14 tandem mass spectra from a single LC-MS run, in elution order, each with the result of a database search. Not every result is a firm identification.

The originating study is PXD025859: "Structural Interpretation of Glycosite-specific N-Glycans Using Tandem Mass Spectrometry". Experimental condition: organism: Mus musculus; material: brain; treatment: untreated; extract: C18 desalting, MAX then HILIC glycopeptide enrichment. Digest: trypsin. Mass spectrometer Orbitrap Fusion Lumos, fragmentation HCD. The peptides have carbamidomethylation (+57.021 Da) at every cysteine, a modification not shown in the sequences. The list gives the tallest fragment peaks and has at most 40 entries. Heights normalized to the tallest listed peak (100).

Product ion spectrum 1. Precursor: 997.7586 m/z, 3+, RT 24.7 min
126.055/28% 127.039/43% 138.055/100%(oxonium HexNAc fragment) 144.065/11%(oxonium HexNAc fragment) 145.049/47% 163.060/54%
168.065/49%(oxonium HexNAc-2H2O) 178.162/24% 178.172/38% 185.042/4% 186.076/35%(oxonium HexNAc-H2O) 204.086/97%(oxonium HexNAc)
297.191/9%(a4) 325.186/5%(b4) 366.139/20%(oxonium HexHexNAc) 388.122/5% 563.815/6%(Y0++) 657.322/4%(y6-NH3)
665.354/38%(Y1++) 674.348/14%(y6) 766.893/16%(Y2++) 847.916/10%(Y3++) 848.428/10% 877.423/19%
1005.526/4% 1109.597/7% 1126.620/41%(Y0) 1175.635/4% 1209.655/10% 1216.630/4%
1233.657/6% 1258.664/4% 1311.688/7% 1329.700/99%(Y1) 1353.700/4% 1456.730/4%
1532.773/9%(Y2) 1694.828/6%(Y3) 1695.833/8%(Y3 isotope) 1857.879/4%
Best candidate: GPGIKPN(HexNAc2Hex9)QTSK
Match probability: 90%
PTMs: an N-glycan of composition HexNAc2Hex9 on N7; Cleavages seen: 2 of 10; Order not shown by the fragments: G1-I4, P6-K11

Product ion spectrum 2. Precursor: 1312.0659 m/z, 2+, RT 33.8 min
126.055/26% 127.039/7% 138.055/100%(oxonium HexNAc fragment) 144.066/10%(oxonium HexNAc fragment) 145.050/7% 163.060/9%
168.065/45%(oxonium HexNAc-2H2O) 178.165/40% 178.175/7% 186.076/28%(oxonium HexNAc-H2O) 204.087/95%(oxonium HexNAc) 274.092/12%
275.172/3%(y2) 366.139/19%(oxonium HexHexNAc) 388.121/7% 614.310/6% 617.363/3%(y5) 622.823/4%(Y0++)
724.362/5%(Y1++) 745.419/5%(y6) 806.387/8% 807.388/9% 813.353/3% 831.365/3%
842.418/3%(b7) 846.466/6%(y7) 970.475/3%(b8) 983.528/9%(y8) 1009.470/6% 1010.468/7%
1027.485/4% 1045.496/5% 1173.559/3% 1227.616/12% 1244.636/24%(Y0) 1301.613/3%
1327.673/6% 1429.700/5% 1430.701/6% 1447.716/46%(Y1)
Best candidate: FNHTQTIQQK, glycosylated (about 1378 Da of glycan, composition uncertain)
Match probability: 90%

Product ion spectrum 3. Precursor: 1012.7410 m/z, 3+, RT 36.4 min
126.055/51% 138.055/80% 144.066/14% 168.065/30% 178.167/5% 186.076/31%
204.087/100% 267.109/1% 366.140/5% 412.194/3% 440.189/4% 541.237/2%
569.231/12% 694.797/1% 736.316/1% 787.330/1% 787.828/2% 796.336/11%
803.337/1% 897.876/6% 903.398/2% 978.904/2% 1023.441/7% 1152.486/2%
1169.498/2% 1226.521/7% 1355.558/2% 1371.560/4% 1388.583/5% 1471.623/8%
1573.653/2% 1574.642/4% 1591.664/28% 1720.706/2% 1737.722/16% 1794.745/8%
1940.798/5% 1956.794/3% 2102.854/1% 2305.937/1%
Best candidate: not identified

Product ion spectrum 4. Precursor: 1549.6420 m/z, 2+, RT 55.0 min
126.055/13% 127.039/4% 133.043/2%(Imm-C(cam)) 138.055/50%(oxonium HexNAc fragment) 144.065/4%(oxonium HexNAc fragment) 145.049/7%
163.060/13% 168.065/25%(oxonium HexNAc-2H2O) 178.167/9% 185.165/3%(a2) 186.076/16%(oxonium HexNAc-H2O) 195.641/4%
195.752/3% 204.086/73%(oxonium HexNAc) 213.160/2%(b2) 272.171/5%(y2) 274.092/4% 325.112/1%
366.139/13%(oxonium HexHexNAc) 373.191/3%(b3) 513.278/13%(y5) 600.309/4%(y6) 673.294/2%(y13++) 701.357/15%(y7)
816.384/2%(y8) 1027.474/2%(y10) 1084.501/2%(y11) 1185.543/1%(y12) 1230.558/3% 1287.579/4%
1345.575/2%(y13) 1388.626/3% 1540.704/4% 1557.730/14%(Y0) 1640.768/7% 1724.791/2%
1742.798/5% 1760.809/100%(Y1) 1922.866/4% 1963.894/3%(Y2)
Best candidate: VICTGPN(HexNAc2Hex7)DTSPGSPR
Match probability: 90%
PTMs: an N-glycan of composition HexNAc2Hex7 on N7; Cleavages seen: 9 of 14; Order not shown by the fragments: V1-I2, P6-N7, P11-S13, P14-R15

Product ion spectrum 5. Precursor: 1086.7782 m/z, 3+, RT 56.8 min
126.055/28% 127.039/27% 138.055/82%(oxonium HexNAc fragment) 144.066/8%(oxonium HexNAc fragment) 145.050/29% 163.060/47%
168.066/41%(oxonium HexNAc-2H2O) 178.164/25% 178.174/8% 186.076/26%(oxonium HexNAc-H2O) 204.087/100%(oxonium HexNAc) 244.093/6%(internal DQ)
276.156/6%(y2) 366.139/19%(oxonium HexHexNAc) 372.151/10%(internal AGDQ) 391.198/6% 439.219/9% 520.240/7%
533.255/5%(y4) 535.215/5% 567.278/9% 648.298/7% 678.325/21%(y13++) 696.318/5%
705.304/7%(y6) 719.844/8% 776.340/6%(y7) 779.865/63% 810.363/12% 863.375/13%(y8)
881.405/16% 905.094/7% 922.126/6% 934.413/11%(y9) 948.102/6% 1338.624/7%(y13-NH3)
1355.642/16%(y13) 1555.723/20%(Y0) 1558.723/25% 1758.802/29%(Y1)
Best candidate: AEPPLN(HexNAc2Hex8)ASAGDQEEK
Match probability: 90%
PTMs: an N-glycan of composition HexNAc2Hex8 on N6; Cleavages seen: 7 of 14; Order not shown by the fragments: A1-E2, P3-N6, G10-D11, Q12-E13, E14-K15

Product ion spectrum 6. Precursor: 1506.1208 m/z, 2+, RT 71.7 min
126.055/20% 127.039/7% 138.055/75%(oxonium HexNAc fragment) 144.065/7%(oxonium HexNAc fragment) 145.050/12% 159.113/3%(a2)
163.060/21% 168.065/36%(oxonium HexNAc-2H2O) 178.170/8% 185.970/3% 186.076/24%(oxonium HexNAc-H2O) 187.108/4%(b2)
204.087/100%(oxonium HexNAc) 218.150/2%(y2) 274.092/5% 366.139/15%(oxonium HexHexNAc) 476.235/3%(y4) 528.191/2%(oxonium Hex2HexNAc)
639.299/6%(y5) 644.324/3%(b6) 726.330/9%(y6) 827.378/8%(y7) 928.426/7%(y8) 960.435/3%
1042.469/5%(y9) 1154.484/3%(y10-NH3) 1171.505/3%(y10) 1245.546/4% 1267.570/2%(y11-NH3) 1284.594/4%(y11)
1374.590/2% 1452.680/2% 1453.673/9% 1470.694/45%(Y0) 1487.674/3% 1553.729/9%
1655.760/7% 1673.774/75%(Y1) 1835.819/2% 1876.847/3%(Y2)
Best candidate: SVLENTTSYEEAK plus an N-glycan near 1541 Da; its composition is open
Match probability: 90%

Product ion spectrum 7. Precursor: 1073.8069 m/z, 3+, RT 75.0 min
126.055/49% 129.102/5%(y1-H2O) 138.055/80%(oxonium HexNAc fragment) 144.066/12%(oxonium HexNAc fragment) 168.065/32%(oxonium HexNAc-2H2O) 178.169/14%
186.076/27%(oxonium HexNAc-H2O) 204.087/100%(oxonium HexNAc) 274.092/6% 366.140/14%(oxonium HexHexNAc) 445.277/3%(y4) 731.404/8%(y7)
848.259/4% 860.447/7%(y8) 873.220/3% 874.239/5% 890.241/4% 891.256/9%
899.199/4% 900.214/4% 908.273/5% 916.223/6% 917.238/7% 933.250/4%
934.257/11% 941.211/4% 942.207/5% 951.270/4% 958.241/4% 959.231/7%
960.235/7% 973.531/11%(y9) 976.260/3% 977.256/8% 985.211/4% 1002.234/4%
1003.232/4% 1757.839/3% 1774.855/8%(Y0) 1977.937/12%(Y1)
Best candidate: SNGSENNVLESQAGIQK carrying about 1445 Da of N-glycan of unsettled composition
Match probability: 90%

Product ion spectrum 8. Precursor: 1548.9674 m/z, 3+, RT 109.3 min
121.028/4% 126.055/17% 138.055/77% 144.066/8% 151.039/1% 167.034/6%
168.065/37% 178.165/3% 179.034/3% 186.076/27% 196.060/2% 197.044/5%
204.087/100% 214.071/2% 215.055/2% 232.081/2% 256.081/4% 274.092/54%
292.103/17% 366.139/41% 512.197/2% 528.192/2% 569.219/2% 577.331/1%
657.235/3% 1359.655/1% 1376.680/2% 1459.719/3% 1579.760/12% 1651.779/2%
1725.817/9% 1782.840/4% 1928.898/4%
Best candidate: unassigned

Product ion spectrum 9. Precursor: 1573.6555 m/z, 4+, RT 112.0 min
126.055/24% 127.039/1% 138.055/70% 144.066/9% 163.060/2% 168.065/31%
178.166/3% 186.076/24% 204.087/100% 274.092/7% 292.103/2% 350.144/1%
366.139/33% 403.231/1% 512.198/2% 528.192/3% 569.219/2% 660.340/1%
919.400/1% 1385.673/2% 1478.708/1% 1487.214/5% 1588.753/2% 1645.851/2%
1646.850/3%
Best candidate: unassigned

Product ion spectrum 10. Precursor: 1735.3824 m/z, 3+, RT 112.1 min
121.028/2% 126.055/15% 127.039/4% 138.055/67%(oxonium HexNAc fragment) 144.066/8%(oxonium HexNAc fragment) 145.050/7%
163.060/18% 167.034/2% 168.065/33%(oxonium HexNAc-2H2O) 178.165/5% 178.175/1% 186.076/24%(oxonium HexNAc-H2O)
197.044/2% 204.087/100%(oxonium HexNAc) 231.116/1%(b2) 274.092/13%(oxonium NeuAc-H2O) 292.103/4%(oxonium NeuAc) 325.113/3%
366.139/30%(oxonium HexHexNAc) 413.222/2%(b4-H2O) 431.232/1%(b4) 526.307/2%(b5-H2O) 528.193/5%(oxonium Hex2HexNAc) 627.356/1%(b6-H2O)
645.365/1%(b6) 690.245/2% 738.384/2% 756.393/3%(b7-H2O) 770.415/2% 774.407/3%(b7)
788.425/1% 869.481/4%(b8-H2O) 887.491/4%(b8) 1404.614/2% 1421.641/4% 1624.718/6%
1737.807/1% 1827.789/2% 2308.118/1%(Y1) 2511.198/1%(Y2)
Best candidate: MVVTLTELPSGN(HexNAc6Hex8NeuAc2)DTSGLENK picked at isotope +2
Match probability: 90%
PTMs: an N-glycan of composition HexNAc6Hex8NeuAc2 on N12; Cleavages seen: 5 of 19; Order not shown by the fragments: M1-V2, V3-T4, L5-T6, P9-K20

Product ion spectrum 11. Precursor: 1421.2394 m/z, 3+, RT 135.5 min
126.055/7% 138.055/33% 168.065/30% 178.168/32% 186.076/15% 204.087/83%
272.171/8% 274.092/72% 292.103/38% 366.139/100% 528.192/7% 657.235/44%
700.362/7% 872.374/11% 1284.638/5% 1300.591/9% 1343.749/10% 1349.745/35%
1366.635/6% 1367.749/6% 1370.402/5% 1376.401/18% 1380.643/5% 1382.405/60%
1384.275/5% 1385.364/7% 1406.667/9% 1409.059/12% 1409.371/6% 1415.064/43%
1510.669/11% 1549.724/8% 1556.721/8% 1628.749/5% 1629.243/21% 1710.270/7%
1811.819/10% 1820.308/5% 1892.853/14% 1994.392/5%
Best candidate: not identified

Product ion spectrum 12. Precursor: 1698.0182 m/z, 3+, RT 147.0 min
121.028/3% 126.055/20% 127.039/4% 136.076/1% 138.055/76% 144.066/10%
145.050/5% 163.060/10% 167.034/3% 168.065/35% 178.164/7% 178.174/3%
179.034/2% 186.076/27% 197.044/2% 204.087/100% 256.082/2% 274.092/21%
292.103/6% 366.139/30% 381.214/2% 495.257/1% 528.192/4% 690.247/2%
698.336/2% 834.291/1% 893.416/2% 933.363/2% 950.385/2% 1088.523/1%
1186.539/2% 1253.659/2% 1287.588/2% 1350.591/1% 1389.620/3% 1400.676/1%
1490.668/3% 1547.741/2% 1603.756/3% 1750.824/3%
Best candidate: none found

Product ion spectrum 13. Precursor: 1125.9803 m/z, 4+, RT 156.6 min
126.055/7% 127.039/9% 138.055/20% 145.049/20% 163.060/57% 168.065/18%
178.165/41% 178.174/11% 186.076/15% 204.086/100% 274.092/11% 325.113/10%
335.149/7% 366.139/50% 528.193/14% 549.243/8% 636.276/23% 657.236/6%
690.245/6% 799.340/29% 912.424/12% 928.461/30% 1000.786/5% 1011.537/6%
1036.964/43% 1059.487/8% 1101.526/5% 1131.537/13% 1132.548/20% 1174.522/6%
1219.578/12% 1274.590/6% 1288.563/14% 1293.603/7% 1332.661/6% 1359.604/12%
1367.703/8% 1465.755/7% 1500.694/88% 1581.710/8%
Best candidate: not identified

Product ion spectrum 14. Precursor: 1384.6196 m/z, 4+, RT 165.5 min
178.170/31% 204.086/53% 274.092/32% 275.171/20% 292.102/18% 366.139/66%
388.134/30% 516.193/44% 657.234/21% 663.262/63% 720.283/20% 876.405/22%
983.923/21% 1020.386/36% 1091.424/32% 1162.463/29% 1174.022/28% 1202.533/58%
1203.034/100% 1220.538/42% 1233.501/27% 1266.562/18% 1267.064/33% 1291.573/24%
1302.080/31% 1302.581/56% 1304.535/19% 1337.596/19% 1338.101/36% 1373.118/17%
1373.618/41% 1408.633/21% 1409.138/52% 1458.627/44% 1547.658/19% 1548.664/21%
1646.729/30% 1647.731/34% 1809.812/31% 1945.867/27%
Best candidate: unknown